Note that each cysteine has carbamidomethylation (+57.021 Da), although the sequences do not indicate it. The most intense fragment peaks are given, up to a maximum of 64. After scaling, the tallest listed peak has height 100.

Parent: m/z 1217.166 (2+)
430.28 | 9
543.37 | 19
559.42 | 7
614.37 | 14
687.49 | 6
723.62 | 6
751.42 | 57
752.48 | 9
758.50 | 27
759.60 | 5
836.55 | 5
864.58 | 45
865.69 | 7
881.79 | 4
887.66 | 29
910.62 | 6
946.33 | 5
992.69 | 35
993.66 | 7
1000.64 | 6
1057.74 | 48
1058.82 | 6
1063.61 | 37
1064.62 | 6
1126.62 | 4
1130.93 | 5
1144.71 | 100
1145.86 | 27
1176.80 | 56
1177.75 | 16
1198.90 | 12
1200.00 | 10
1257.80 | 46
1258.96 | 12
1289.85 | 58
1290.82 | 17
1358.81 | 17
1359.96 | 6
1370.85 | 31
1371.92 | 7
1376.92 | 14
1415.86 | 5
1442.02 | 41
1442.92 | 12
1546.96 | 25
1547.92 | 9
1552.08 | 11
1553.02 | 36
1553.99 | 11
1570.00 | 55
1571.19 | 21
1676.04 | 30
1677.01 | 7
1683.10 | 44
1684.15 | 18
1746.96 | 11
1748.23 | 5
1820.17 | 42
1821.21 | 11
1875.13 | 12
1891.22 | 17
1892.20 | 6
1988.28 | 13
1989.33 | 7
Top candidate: (+26.02)-FGAQLAHIQALISGIEAQLGDVR (likely, 70%)
Peak identities: b4 at 430.28 | b5 at 543.37 | y5 at 559.42 | b6 at 614.37 | y6 at 687.49 | a7 at 723.62 | b7 at 751.42 | b7 13C at 752.48 | y7 at 758.50 | y7 13C at 759.60 | a8 at 836.55 | b8 at 864.58 | b8 13C at 865.69 | y8 at 887.66 | y17^2 at 910.62 | y18^2 at 946.33 | b9 at 992.69 | b9 13C at 993.66 | y9 at 1000.64 | y10 at 1057.74 | y10 13C at 1058.82 | b10 at 1063.61 | b10 13C at 1064.62 | y11-18 at 1126.62 | y22^2 at 1130.93 | y11 at 1144.71 | y11 13C at 1145.86 | b11 at 1176.80 | b11 13C at 1177.75 | y12 at 1257.80 | y12 13C at 1258.96 | b12 at 1289.85 | b12 13C at 1290.82 | b13-18 at 1358.81 | y13 at 1370.85 | y13 13C at 1371.92 | b13 at 1376.92 | b14-18 at 1415.86 | y14 at 1442.02 | y14 13C at 1442.92 | b15 at 1546.96 | b15 13C at 1547.92 | y15 at 1570.00 | y15 13C at 1571.19 | b16 at 1676.04 | b16 13C at 1677.01 | y16 at 1683.10 | y16 13C at 1684.15 | b17 at 1746.96 | y17 at 1820.17 | y17 13C at 1821.21 | b18 at 1875.13 | y18 at 1891.22 | y18 13C at 1892.20 | b19 at 1988.28 | b19 13C at 1989.33

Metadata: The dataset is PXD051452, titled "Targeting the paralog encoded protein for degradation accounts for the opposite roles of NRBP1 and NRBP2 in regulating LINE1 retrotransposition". The sample under study is from Homo sapiens. Recorded for this sample: strain: MCF-7; material: cells; extract: immunoprecipitate, in-gel trypsin digest. The proteins were cleaved with trypsin. MS2 resolution: low (0.5 m/z tolerance).